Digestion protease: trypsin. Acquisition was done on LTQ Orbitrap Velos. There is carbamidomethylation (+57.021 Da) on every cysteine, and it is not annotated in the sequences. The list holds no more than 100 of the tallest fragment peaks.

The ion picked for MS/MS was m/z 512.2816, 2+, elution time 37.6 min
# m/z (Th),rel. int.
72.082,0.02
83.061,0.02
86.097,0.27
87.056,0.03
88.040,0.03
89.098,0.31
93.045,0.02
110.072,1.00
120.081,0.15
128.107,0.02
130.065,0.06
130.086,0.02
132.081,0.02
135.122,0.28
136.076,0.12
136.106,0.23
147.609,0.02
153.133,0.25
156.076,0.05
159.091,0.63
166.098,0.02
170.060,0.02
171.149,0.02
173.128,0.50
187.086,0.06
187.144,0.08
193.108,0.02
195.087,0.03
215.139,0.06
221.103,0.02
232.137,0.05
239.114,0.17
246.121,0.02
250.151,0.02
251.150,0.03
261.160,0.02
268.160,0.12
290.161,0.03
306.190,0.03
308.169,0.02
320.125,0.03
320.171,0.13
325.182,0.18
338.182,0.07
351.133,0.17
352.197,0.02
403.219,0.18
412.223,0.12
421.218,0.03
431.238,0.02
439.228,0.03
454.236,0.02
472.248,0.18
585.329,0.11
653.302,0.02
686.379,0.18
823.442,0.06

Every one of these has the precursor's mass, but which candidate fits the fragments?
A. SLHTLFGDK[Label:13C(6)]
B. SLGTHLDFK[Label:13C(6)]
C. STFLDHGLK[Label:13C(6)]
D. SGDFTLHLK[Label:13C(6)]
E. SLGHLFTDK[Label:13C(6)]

Choice A (SLHTLFGDK[Label:13C(6)]).

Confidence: 99%
Matched peaks:
m/z 86.097: immonium L/I
m/z 88.040: immonium D
m/z 110.072: immonium H
m/z 120.081: immonium F
m/z 135.122: y1-H2O
m/z 136.106: y1-NH3
m/z 153.133: y1
m/z 173.128: a2
m/z 187.144: int TL-CO
m/z 215.139: int TL
m/z 221.103: int HT-H2O
m/z 239.114: int HT
m/z 250.151: y2-H2O
m/z 251.150: int LH
m/z 261.160: int LF
m/z 268.160: y2
m/z 320.125: int FGD
m/z 320.171: b3-H2O
m/z 325.182: y3
m/z 338.182: b3
m/z 352.197: int LHT
m/z 403.219: y7-H2O 2+
m/z 412.223: y7 2+
m/z 421.218: b4-H2O
m/z 439.228: b4
m/z 454.236: y4-H2O
m/z 472.248: y4
m/z 585.329: y5
m/z 686.379: y6
m/z 823.442: y7